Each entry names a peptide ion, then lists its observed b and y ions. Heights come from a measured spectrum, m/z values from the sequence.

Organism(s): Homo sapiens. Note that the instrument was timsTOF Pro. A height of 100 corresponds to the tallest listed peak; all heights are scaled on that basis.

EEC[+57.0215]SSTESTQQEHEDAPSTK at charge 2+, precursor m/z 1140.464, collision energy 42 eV
[
[432.245, 54%] y4
[503.282, 56%] y5
[618.309, 52%] y6
[823.277, 100%] b7
[1013.453, 33%] y9
[1141.512, 9%] y10
]

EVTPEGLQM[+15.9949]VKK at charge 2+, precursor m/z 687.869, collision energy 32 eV
[
[229.118, 41%] b2
[330.166, 100%] b3
[374.276, 37%] y3
[521.312, 43%] y4
[649.370, 35%] y5
[819.476, 51%] y7
[854.425, 30%] b8
[1001.461, 31%] b9
[1045.571, 39%] y9
[1100.529, 23%] b10
[1146.619, 26%] y10
]

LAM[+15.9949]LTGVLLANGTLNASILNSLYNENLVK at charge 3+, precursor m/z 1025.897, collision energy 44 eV
[
[332.164, 40%] b3
[359.265, 64%] y3
[445.248, 50%] b4
[546.296, 42%] b5
[602.351, 77%] y5
[603.317, 76%] b6
[702.385, 78%] b7
[716.394, 89%] y6
[789.430, 45%] y14^2
[815.470, 47%] b8
[879.457, 100%] y7
[902.994, 66%] y16^2
[928.554, 6%] b9
[982.028, 52%] y18^2
[999.591, 44%] b10
[1079.573, 89%] y9
[1170.655, 29%] b12
[1193.616, 45%] y10
[1306.700, 28%] y11
[1506.816, 12%] y13
]

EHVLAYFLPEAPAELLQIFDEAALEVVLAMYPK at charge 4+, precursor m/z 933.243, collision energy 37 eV
[
[244.166, 31%] y2
[407.229, 31%] y3
[430.719, 67%] b7^2
[479.261, 11%] b4
[538.269, 47%] y4
[550.298, 15%] b5
[609.307, 23%] y5
[684.353, 47%] b12^2
[713.362, 15%] b6
[717.389, 23%] y13^2
[722.391, 40%] y6
[784.393, 25%] b14^2
[821.459, 42%] y7
[860.430, 29%] b7
[897.477, 60%] b16^2
[920.527, 40%] y8
[973.514, 100%] b8
[1049.570, 24%] y9
[1146.613, 35%] y20^2
[1270.647, 18%] b11
]

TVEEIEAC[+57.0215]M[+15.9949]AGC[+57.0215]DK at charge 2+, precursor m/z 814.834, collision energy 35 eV
[
[330.166, 53%] b3
[422.170, 48%] y3
[459.209, 53%] b4
[479.192, 41%] y4
[550.229, 40%] y5
[572.293, 29%] b5
[697.264, 40%] y6
[701.335, 42%] b6
[772.372, 26%] b7
[857.295, 41%] y7
[928.332, 100%] y8
[1057.375, 27%] y9
[1079.438, 26%] b9
[1170.459, 34%] y10
[1299.501, 4%] y11
[1482.555, 18%] b13
]

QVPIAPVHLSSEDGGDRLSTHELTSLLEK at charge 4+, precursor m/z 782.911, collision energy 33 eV
[
[276.155, 99%] y2
[325.187, 85%] b3
[478.290, 66%] b9^2
[509.308, 49%] b5
[589.356, 82%] y5
[690.403, 55%] y6
[763.930, 100%] y13^2
[878.465, 7%] y16^2
[935.979, 80%] y17^2
[936.484, 53%] b18^2
[1044.016, 50%] y19^2
[1087.532, 47%] y20^2
[1262.138, 45%] y23^2
]

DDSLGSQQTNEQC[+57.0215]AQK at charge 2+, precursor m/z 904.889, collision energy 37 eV
[
[231.061, 91%] b2
[318.093, 46%] b3
[346.208, 100%] y3
[431.177, 76%] b4
[488.199, 50%] b5
[506.239, 40%] y4
[575.231, 49%] b6
[634.298, 47%] y5
[703.289, 62%] b7
[763.340, 46%] y6
[877.383, 37%] y7
[932.396, 36%] b9
[978.431, 39%] y8
[1106.490, 31%] y9
[1234.548, 66%] y10
[1303.540, 7%] b12
[1321.580, 33%] y11
]

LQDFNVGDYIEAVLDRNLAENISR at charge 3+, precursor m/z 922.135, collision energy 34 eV
[
[345.182, 83%] y6^2
[357.177, 69%] b3
[489.278, 70%] y4
[504.245, 57%] b4
[618.288, 57%] b5
[618.321, 25%] y5
[717.357, 44%] b6
[889.405, 100%] b8
[916.485, 31%] y8
[924.960, 21%] b16^2
[1024.524, 60%] y18^2
[1038.523, 26%] b18^2
[1072.586, 37%] y9
[1074.042, 40%] b19^2
[1074.058, 5%] y19^2
[1131.080, 41%] y20^2
[1262.127, 46%] y22^2
]

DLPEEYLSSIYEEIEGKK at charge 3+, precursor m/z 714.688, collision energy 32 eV
[
[332.229, 93%] y3
[455.214, 43%] b4
[498.256, 100%] y8^2
[574.356, 48%] y5
[598.314, 45%] y10^2
[698.372, 33%] y12^2
[703.398, 19%] y6
[779.904, 93%] y13^2
[832.441, 40%] y7
[844.425, 15%] y14^2
[957.473, 48%] y16^2
[995.504, 34%] y8
[1195.620, 25%] y10
[1282.652, 16%] y11
]

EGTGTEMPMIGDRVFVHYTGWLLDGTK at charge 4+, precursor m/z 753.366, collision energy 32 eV
[
[305.182, 35%] y3
[420.209, 74%] y4
[533.293, 24%] y5
[577.298, 100%] y10^2
[646.377, 27%] y6
[889.478, 27%] y8
[982.505, 40%] y17^2
[990.525, 13%] y9
[1039.047, 33%] y18^2
[1153.589, 49%] y10
]

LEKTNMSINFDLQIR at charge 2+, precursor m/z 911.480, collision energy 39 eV
[
[416.262, 93%] y3
[472.277, 41%] b4
[529.346, 46%] y4
[644.373, 31%] y5
[905.484, 44%] y7
[917.476, 6%] b8
[1236.641, 100%] y10
]

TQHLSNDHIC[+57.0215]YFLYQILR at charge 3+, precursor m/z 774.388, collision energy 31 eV
[
[367.172, 83%] b3
[467.212, 68%] b8^2
[480.257, 41%] b4
[523.754, 100%] b9^2
[529.346, 78%] y4
[567.289, 45%] b5
[603.770, 60%] b10^2
[685.301, 91%] b11^2
[692.409, 56%] y5
[758.836, 55%] b12^2
[763.403, 73%] y11^2
[796.358, 33%] b7
[805.493, 67%] y6
[815.378, 78%] b13^2
[877.938, 50%] y13^2
[896.909, 66%] b14^2
[921.454, 30%] y14^2
[933.417, 59%] b8
[952.561, 40%] y7
[977.996, 70%] y15^2
[1046.501, 31%] b9
[1046.525, 37%] y16^2
[1115.625, 35%] y8
[1275.655, 47%] y9
]

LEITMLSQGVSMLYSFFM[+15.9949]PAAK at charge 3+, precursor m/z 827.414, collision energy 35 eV
[
[386.240, 36%] y4
[533.275, 100%] y5
[588.306, 36%] b5
[680.344, 38%] y6
[946.968, 49%] y17^2
]